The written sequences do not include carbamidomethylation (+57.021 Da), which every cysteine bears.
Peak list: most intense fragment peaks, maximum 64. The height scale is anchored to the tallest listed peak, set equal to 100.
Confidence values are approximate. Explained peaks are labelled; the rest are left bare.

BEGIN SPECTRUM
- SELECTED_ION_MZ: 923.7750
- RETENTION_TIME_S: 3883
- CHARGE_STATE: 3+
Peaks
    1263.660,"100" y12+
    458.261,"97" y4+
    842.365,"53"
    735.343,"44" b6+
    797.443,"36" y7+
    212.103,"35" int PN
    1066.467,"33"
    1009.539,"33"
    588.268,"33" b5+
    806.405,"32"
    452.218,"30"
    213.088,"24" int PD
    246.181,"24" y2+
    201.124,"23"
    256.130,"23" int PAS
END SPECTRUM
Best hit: TPM(ox)EIFVCAYFMPASPNPELPDVK
Chance of being right: 90%
Next best: none found
Modifications: oxidation on M3
Molecular formula: C126H189N27O37S3
Intensity explained: 67%
Bonds covered: 6 of 23
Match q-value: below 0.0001
Protein: Vitamin D-binding protein (GC, Q3MHN5)
Species: Bos taurus
Order not shown by the fragments: T1-I5, V7-M12, P13-N17, P18-L20, P21-D22, V23-K24

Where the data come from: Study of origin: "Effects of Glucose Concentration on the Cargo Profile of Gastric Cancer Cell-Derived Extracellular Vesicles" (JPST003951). Organism of origin: Mus musculus. Sample conditions: strain: GAN-KP gastric cancer cells; material: extracellular vesicles from conditioned medium. Peptides were produced with trypsin as the protease. Spectra from Q Exactive.